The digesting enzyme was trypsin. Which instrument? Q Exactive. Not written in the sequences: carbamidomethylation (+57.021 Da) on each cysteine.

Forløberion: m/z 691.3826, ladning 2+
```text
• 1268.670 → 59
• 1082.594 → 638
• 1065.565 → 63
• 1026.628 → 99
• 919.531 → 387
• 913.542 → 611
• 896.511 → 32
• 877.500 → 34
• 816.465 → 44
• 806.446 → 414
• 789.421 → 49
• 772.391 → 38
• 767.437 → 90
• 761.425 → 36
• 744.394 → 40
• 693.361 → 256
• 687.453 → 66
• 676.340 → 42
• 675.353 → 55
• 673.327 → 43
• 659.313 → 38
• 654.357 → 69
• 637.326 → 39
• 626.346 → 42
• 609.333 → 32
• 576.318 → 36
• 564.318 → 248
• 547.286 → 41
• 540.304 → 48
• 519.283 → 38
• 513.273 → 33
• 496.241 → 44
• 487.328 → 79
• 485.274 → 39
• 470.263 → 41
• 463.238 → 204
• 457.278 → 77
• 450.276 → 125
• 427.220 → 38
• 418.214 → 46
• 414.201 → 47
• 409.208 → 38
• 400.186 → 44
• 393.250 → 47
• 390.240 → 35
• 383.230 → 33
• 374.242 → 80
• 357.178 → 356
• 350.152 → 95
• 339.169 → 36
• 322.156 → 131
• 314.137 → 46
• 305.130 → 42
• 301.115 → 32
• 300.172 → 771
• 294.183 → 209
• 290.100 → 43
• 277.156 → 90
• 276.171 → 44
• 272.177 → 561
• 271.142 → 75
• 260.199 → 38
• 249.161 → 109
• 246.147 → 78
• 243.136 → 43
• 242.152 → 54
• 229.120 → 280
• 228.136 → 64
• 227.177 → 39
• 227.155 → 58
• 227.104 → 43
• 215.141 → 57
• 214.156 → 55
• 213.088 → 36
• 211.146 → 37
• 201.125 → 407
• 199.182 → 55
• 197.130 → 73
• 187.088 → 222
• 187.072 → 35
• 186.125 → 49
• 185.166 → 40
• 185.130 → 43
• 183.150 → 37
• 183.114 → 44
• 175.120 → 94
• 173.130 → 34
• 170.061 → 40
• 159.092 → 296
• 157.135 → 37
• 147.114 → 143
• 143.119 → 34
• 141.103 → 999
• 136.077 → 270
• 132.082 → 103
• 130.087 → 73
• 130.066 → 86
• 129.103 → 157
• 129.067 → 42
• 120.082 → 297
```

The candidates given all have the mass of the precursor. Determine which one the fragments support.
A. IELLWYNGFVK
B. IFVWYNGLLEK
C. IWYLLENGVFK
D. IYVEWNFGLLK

IWYLLENGVFK, listed as C.

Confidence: 0.99
Peak labels: 147.114 -> y1, 294.183 -> y2, 393.250 -> y3, 450.276 -> y4, 564.318 -> y5, 693.361 -> y6, 806.446 -> y7, 919.531 -> y8, 1082.594 -> y9, 1268.670 -> y10, 300.172 -> b2, 463.238 -> b3, 576.318 -> b4, 129.103 -> y1-H2O, 130.087 -> y1-NH3, 276.171 -> y2-H2O, 277.156 -> y2-NH3, 547.286 -> y5-NH3, 675.353 -> y6-H2O, 676.340 -> y6-NH3, 789.421 -> y7-NH3, 1065.565 -> y9-NH3, 272.177 -> a2, 199.182 -> LL-CO internal, 215.141 -> LE-CO internal, 227.177 -> LL internal, 243.136 -> LE internal, 271.142 -> NGV internal, 301.115 -> ENG internal, 322.156 -> WY-CO internal, 339.169 -> LEN-H2O internal, 350.152 -> WY internal, 357.178 -> LEN internal, 390.240 -> YLL internal, 400.186 -> ENGV internal, 414.201 -> LENG internal, 418.214 -> NGVF internal, 470.263 -> LLEN internal, 519.283 -> YLLE internal, 120.082 -> F immonium, 136.077 -> Y immonium, 159.092 -> W immonium